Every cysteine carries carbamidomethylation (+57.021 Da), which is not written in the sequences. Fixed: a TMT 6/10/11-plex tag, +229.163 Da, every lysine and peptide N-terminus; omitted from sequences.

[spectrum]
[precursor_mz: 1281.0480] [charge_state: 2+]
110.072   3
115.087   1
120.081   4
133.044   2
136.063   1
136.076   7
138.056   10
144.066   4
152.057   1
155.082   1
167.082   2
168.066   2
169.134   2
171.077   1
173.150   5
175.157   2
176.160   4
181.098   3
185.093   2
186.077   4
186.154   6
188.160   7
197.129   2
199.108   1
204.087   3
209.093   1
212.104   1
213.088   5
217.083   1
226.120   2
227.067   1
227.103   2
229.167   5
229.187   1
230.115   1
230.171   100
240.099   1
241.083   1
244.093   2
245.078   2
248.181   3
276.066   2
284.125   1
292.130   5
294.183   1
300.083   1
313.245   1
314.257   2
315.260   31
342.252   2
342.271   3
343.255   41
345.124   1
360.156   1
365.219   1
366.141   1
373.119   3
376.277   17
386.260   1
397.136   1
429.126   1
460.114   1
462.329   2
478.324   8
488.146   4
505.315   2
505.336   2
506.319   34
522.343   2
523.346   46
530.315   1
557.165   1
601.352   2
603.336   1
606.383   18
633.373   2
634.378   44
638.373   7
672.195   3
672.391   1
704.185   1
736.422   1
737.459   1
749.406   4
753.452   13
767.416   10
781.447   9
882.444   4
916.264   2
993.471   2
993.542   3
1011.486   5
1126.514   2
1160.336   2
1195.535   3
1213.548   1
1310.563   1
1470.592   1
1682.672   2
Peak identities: immonium F at 120.081; immonium C(cam) at 133.044; immonium Y at 136.076; int. PD-CO at 185.093; int. PD at 213.088; int. DE-CO at 217.083; int. DE-H2O at 227.067; whole tag at 230.171; int. DE at 245.078; int. DC at 276.066; int. YQ at 292.130; a1 at 315.260; b1 at 343.255; int. FPD at 360.156; int. PDC at 373.119; y1 at 376.277; a2 at 478.324; int. PDCD at 488.146; y2-H2O at 505.336; b2 at 506.319; y2 at 523.346; a3 at 606.383; b3 at 634.378; y3 at 638.373; y4-H2O at 749.406; a4 at 753.452; y4 at 767.416; b4 at 781.447; y5 at 882.444; y6-H2O at 993.471; y6 at 1011.486; y7 at 1126.514; y8-H3PO4 at 1195.535; y9-H3PO4 at 1310.563; y10-H3PO4 at 1470.592; y12-H3PO4 at 1682.672
Proposed peptide: IYQFPDCDS[Phospho]DEDEDFK, probability 0.99
Mods: phosphorylation on S9
Elemental formula: C103[13C]8H160N21[15N]2O42PS
Calculated mass: 2560.0759 Da
Backbone bonds with an ion: 11 of 15
Observed mass: 2560.081 Da
Residues whose order the peaks leave open: P5-S9

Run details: Sampled organism(s): Mus musculus. Sample conditions: strain: C57BL/6J; material: pancreatic islets.